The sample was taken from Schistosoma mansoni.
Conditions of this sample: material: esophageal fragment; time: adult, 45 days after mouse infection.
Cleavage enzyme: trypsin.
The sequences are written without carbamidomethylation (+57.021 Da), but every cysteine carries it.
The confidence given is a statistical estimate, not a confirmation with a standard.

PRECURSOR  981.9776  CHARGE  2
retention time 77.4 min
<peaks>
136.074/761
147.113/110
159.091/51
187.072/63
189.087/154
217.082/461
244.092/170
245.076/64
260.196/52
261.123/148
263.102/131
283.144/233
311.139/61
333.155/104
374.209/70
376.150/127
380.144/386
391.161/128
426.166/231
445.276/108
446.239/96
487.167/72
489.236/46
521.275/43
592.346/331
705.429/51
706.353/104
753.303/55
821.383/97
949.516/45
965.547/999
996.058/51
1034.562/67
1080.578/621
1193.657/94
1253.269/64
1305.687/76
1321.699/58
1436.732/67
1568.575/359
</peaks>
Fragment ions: y1 +K = 147.113; y2 +L = 260.196; y4 +NA = 445.276; y5 +F = 592.346; y6 +I = 705.429; y8 +PY = 965.547; y9 +D = 1080.578; y10 +I = 1193.657; y12 +DQ = 1436.732; b2 +SE = 217.082; b3 +Y = 380.144; a2 = 189.087; DQ internal = 244.092; PY internal = 261.123; FD internal = 263.102; YF-CO internal = 283.144; YF internal = 311.139; FNA internal = 333.155; PYI internal = 374.209; DPY internal = 376.150; FDQ internal = 391.161; YFD internal = 426.166; IFNA internal = 446.239; IDPY internal = 489.236; PYIF internal = 521.275; PYIFNA internal = 706.353; Y immonium = 136.074
Possible sequences:
1. SEYFDQIDPYIFNALK (prob. 99%)
Modified residues: none
Molecular formula: C93H131N19O28
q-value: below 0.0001
Residues whose order the peaks leave open: S1-E2, D5-Q6, P9-Y10, N13-A14